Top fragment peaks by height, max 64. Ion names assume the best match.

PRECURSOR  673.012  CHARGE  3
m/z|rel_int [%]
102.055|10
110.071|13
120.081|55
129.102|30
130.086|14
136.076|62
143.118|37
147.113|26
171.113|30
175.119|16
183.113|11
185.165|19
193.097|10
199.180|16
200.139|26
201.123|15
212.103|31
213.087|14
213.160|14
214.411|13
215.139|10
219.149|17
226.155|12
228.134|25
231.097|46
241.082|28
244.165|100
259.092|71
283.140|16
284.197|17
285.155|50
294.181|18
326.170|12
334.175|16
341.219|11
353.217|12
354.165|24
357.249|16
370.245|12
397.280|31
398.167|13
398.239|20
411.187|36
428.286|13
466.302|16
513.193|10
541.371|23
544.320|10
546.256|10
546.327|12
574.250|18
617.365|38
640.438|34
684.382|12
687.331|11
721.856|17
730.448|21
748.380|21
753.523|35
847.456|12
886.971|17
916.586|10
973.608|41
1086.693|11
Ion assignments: y1 +K = 147.113; y2 +F = 294.181; y4 +HI = 544.320; y6 +GM(ox) = 748.380; y7 +V = 847.456; b2 +GL = 171.113; b3 +N = 285.155; b4 +L = 398.239; y1-H2O = 129.102; y1-NH3 = 130.086; y6-CH4SO = 684.382; a2 = 143.118; a4 = 370.245; internal PNA = 283.140; internal LNL = 341.219; internal PNAD = 398.167; internal PNADD = 513.193; H immonium = 110.071; F immonium = 120.081
Ranking:
  GLNLLPNADDFVGM(ox)HIFK: fairly confident, 90%
Modifications: oxidation on M14; Chemical formula: C92H141N23O26S; Calculated monoisotopic mass: 2016.0139 Da; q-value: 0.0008; Observed mass: 2016.014 Da; Order taken from the database: G1-L2, L5-F11, G13-M14, H15-I16

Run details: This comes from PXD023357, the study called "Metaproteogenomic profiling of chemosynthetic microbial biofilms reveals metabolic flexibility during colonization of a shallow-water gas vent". Experimental condition: organism: microbial mat metagenome (Epsilon- and Gammaproteobacteria); material: filamentous microbial biofilm; setting: shallow-water marine gas vent, about 3 m depth; extract: total protein, Laemmli buffer and urea, in-gel trypsin digest; method: label-free nanoLC-MS/MS, C18, Q Exactive HF, data-dependent acquisition. enzyme=trypsin.